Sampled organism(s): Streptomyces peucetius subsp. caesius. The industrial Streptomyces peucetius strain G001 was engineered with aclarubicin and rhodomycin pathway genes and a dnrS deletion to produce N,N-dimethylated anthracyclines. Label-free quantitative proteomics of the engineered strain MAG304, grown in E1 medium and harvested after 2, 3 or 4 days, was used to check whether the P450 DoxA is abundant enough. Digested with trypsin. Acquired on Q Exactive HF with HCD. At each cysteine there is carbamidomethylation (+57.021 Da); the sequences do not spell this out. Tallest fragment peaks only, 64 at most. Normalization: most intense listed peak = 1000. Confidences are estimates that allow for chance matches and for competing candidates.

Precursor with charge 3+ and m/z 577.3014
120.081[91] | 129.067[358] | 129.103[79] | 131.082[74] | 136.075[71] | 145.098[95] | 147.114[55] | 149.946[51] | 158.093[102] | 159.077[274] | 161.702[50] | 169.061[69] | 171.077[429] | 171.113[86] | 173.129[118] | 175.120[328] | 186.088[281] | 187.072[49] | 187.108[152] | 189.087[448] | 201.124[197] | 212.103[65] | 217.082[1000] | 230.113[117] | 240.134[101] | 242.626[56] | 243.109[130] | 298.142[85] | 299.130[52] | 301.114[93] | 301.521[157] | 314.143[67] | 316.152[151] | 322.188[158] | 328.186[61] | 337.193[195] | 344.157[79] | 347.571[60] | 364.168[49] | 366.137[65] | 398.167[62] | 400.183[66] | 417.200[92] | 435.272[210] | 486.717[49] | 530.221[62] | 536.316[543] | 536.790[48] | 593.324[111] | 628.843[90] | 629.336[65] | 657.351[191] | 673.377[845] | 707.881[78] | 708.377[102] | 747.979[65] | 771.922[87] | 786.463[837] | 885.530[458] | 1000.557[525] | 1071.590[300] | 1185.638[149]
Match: TDVTGANADVLHTLFR - 0.99
Formula: C75H120N22O25 | Calculated mass: 1728.8795 Da | From protein: Valine dehydrogenase (OGH68_17450, A0ABY6IAU2) | Taxon: Streptomyces peucetius | Observed mass: 1728.882 Da | Order not fixed by the main ion series: T1-D2
What each peak is:
120.081[91] (imm(F)) | 129.067[358] (internal GA) | 129.103[79] (unknown) | 131.082[74] (internal TG-CO) | 136.075[71] (unknown) | 145.098[95] (unknown) | 147.114[55] (unknown) | 149.946[51] (unknown) | 158.093[102] (y1-NH3) | 159.077[274] (internal TG) | 161.702[50] (unknown) | 169.061[69] (unknown) | 171.077[429] (unknown) | 171.113[86] (unknown) | 173.129[118] (internal VT-CO) | 175.120[328] (y1) | 186.088[281] (internal AN) | 187.072[49] (internal AD) | 187.108[152] (unknown) | 189.087[448] (a2) | 201.124[197] (internal VT) | 212.103[65] (internal TGA-H2O) | 217.082[1000] (b2) | 230.113[117] (internal TGA) | 240.134[101] (unknown) | 242.626[56] (unknown) | 243.109[130] (internal GAN) | 298.142[85] (b3-H2O) | 299.130[52] (unknown) | 301.114[93] (internal NAD) | 301.521[157] (unknown) | 314.143[67] (unknown) | 316.152[151] (b3) | 322.188[158] (y2) | 328.186[61] (y5-H2O^2+) | 337.193[195] (y5^2+) | 344.157[79] (internal TGAN) | 347.571[60] (unknown) | 364.168[49] (unknown) | 366.137[65] (unknown) | 398.167[62] (unknown) | 400.183[66] (internal NADV) | 417.200[92] (b4) | 435.272[210] (y3) | 486.717[49] (unknown) | 530.221[62] (unknown) | 536.316[543] (y4) | 536.790[48] (unknown) | 593.324[111] (y10^2+) | 628.843[90] (y11^2+) | 629.336[65] (unknown) | 657.351[191] (y12^2+) | 673.377[845] (y5) | 707.881[78] (y13^2+) | 708.377[102] (y13^2+ 13C) | 747.979[65] (unknown) | 771.922[87] (unknown) | 786.463[837] (y6) | 885.530[458] (y7) | 1000.557[525] (y8) | 1071.590[300] (y9) | 1185.638[149] (y10)